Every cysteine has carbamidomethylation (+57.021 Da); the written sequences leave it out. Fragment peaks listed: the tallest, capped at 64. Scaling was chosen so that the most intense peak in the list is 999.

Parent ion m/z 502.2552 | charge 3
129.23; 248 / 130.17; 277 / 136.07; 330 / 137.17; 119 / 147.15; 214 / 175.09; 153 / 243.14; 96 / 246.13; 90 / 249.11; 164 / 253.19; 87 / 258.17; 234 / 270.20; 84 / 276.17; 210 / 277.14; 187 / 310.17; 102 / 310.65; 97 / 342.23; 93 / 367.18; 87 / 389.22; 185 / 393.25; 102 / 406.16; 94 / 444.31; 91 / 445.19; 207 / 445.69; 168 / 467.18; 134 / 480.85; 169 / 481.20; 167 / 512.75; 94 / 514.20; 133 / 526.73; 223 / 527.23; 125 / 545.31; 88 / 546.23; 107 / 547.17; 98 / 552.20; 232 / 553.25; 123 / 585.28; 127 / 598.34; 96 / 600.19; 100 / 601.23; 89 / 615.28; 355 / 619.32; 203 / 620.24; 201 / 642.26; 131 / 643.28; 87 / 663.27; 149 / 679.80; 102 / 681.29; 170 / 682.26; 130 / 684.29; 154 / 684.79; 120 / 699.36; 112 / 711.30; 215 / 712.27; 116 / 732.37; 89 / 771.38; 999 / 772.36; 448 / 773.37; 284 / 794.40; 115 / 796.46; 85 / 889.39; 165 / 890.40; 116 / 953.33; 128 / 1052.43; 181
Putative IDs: {"M(+15.99)YRPFLEYLEK": "99%"}
Chemical formula: C71H105N15O19S
Calculated monoisotopic mass: 1503.7432 Da
Intensity explained: 25%
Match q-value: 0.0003
Protein match: Ferredoxin-dependent bilin reductase (Tery_5051, Q10UW5)
Residues: 1-11
Ions assigned:
immonium Y	136.07
y1	147.15
y2-H2O	258.17
y2	276.17
y3	389.22
b3	467.18
b4-H2O	546.23
y4	552.20
b9^2	615.28
b10^2 or y10^2	679.80
y5	681.29
b5	711.30
b5 isotope	712.27
y6	794.40

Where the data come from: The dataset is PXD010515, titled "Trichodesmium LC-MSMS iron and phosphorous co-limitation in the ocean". In terms of species, the sample is from Trichodesmium erythraeum IMS101. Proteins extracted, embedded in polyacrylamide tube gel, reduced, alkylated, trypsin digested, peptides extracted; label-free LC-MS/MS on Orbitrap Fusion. Sample conditions: strain: IMS101. The enzyme used for digestion was trypsin. Acquisition was done on Orbitrap Fusion. Fragment masses are of low resolution, good to about 0.5 m/z.